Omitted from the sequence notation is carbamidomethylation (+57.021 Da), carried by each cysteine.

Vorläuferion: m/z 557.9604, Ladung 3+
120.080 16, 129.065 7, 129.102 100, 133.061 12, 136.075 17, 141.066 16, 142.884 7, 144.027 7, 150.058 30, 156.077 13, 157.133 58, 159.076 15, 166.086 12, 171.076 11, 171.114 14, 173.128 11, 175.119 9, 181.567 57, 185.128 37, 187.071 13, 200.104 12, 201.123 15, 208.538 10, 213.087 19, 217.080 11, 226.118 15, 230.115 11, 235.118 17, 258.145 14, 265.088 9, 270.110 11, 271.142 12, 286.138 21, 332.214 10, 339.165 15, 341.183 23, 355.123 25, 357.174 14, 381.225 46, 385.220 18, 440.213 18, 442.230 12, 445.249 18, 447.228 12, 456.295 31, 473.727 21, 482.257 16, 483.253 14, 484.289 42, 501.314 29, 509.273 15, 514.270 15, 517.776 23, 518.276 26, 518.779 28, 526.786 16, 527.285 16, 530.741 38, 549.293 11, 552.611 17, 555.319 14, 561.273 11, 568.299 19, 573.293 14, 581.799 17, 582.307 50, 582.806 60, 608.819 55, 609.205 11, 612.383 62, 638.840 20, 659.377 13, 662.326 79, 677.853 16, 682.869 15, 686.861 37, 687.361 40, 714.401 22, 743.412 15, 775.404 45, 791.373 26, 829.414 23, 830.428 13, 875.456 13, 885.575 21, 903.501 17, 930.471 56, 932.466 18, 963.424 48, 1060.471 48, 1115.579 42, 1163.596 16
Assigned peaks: y1 175.119; y4 447.228; y5 561.273; y6 662.326; y7 775.404; y8 903.501; y10 1115.579; y11(2+) 608.819; y13(2+) 686.861; y14(2+) 743.412; b2 187.071; b4 357.174; y10-H2O(2+) 549.293; y13-H2O(2+) 677.853; b4-H2O 339.165; a2 159.076; y13(2+) isotope 687.361
Peptide: ADLGVTPDKITNSGQR
Certainty: 99%
Other candidates: none close
Mods: none
Calculated mass: 1670.8588 Da
Error: +0.4 ppm
Protein match: Protein kinase C epsilon type (PRKCE, Q02156)
Measured neutral mass: 1670.859 Da

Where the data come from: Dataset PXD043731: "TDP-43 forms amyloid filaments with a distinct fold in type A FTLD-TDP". The sample was sourced from Homo sapiens. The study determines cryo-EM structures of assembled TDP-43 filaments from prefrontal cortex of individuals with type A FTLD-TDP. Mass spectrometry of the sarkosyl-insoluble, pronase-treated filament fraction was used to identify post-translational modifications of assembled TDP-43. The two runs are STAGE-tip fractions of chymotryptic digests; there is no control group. Enzyme: chymotrypsin. The instrument was Orbitrap Eclipse, and the fragmentation method was HCD.